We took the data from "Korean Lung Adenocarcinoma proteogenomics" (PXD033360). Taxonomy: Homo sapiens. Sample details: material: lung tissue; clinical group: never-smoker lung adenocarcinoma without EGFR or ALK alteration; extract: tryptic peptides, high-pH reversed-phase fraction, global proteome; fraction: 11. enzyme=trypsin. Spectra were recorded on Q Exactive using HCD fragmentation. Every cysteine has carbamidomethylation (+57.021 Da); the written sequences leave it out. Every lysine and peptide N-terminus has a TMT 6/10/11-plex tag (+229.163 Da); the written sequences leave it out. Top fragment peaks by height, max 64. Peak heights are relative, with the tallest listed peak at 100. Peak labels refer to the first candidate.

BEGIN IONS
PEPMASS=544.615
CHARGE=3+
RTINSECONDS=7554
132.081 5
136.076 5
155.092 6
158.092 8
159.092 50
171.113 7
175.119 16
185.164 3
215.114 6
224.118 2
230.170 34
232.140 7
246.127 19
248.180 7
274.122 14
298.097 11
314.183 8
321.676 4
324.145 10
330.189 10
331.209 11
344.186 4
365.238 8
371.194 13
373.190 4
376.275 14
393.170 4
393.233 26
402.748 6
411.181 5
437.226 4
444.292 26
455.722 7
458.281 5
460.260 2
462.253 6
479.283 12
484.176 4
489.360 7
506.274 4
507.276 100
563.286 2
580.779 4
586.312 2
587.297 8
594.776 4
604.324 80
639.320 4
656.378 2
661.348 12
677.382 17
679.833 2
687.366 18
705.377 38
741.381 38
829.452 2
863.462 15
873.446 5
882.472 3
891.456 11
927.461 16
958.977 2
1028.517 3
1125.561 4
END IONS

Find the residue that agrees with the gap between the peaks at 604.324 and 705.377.
For a gap of 101.053, the match is threonine (T), with residue mass 101.048.

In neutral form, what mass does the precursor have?
The m/z less the proton mass (1.00728), all multiplied by 3, is 1630.823 Da.

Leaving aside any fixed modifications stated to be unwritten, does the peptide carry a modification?
Nope.

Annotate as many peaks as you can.
b2 (507.276); b3 (604.324); W immonium (159.092); y6 (741.381); b4 (705.377); tag ion (230.170); b1 (393.233); y4 (444.292); int CI-CO (246.127); b4-H2O (687.366); a4 (677.382); y7 (927.461); y1 (175.119); a5 (863.462); int CI (274.122); y6++ (371.194); a2 (479.283); int HC (298.097); y3 (331.209); b5 (891.456); int WH (324.145); y1-NH3 (158.092); b3-NH3 (587.297); a1 (365.238); y3-NH3 (314.183); y7-NH3++ (455.722); y2 (232.140); y2-NH3 (215.114); b5-H2O (873.446); int HCI (411.181); Y immonium (136.076); y9 (1125.561); int CIV (373.190); int WHC (484.176); b7++ (594.776); b6 (1028.517); y9++ (563.286); b3-H2O (586.312)

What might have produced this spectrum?
YNPTWHCIVGR 99%